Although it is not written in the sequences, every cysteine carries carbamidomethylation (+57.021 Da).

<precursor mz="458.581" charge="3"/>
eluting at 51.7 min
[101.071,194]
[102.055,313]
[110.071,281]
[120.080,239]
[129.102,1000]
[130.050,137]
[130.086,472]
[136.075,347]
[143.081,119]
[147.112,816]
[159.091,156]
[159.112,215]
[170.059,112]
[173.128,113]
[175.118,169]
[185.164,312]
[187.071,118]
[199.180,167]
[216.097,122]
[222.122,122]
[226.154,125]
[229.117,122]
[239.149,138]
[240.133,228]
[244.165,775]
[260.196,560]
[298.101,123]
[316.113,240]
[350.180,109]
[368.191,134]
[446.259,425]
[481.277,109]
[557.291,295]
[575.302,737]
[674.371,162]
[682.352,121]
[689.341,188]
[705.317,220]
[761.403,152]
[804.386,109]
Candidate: QKQLDSVEGELK 99%
PTMs: none; Elemental formula: C58H100N16O22; Bond coverage: 6 of 11; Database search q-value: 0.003; Organism: Mytilus edulis; Measured neutral mass: 1372.721 Da
Assignments: [(147.112, "y1+"), (260.196, "y2+"), (446.259, "y4+"), (575.302, "y5+"), (674.371, "y6+"), (761.403, "y7+"), (129.102, "y1-H2O+"), (130.086, "y1-NH3+"), (557.291, "y5-H2O+"), (239.149, "b2-H2O+"), (240.133, "b2-NH3+"), (120.080, "b2-H2O++"), (368.191, "b3-NH3+"), (481.277, "b4-NH3+"), (682.352, "b6-H2O+"), (101.071, "a1+"), (187.071, "int EG"), (229.117, "int LD"), (298.101, "int EGE-H2O"), (316.113, "int EGE"), (102.055, "E immonium")]

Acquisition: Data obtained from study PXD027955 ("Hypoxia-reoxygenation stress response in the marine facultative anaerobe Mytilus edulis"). The sample originates from Mytilus edulis. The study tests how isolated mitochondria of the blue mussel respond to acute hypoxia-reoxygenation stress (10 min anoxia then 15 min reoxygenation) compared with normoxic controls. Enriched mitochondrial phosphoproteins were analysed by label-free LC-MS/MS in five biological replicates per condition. Conditions of this sample: material: digestive gland mitochondria; extract: phosphoprotein enrichment; treatment: normoxic control. Digestion enzyme: trypsin. Instrument used: Q Exactive.